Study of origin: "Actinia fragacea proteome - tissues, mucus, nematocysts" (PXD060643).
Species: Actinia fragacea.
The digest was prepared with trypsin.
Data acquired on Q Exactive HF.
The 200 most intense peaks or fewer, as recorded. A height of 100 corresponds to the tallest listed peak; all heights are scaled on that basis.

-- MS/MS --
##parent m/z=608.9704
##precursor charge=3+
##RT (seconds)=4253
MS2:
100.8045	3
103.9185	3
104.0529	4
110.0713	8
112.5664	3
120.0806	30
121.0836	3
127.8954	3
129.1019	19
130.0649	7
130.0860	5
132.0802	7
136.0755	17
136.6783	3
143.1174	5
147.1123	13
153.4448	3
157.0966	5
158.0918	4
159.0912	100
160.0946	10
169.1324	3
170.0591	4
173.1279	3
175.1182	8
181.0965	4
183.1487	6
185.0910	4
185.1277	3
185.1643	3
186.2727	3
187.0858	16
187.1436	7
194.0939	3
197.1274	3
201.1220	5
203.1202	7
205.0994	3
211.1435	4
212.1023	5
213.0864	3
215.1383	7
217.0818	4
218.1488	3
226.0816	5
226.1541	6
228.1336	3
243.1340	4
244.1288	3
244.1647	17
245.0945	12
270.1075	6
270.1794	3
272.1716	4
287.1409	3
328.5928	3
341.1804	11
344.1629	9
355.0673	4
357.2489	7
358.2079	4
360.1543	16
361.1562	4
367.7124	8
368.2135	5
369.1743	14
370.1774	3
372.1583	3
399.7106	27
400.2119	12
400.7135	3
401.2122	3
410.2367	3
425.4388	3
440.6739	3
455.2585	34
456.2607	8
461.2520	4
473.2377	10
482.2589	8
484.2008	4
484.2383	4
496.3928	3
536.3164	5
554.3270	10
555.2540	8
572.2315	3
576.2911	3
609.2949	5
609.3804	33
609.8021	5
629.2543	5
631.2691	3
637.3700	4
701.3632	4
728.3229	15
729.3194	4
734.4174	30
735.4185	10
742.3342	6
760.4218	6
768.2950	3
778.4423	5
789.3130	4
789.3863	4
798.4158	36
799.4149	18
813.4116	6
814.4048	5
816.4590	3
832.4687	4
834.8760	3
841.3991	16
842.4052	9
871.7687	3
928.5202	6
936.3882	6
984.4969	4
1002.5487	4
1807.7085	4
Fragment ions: 159.0912 Imm-W | 798.4158 y(7) | 455.2585 y(4) | 120.0806 Imm-F | 734.4174 y(7)-CH4SO | 399.7106 y(7)^2 | 129.1019 y(1)-H2O | 799.4149 y(7)+i | 244.1647 y(2) | 360.1543 internal PFD | 841.3991 b(8) | 369.1743 internal PDGV | 147.1123 y(1) | 400.2119 y(7)^2+i | 245.0945 internal PM(ox) | 341.1804 y(3)-NH3 | 160.0946 Imm-W+i | 554.3270 y(5) | 473.2377 b(4) | 735.4185 y(7)-CH4SO+i | 842.4052 b(8)+i | 344.1629 internal PM(ox)V | 456.2607 y(4)+i | 555.2540 internal PDGVW | 367.7124 y(7)-CH4SO^2 | 813.4116 a(8) | 270.1075 internal PDG | 742.3342 b(7) | 226.1541 y(2)-H2O | 183.1487 a(2) | 157.0966 internal GV | 629.2543 internal PFDPDG | 212.1023 internal PN | 368.2135 y(7)-CH4SO^2+i | 130.0860 y(1)-NH3 | 484.2383 y(8)-NH3^2 | 211.1435 b(2) | 984.4969 y(8) | 104.0529 Imm-M | 361.1562 internal PFD+i | 701.3632 y(6) | 185.0910 internal DP-CO | 358.2079 b(3) | 572.2315 internal PFDPD | 370.1774 internal PDGV+i | 197.1274 internal VP | 169.1324 internal VP-CO | 213.0864 internal DP | 121.0836 Imm-F+i | 228.1336 y(4)^2 | 400.7135 y(7)^2+2i
Call: IPFDPDGVWPM(ox)VPNPK
Est. probability: 99%
Mods: oxidation on M11
Monoisotopic mass: 1823.8916 Da
Precursor mass error: -1.2 ppm
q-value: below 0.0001
Order not shown by the fragments: I1-P2, P5-G7, P13-N14